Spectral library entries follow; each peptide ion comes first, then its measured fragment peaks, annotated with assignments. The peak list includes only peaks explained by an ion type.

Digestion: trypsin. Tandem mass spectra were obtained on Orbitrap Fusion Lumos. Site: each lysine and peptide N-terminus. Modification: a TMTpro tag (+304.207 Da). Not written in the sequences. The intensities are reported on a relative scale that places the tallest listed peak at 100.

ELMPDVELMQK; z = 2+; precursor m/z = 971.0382
305.2129 | 15 = whole tag
312.1561 | 7 = int PDV
406.2614 | 18 = a1
434.2553 | 66 = b1
441.2004 | 7 = int PDVE
451.3187 | 41 = y1
519.3433 | 12 = a2
547.3400 | 83 = b2
579.3765 | 32 = y2
650.3840 | 16 = a3
678.3806 | 100 = b3
710.4163 | 37 = y3
823.5020 | 19 = y4
890.4616 | 34 = b5
952.5523 | 11 = y5
962.0397 | 9 = parent-H2O^2+
989.5289 | 18 = b6
1051.6088 | 29 = y6
1118.5709 | 19 = b7
1231.6582 | 19 = b8
1263.6949 | 65 = y8
1362.6830 | 11 = b9
1394.7361 | 17 = y9
1490.7572 | 8 = b10
1507.8114 | 8 = y10
Confidence in the match: high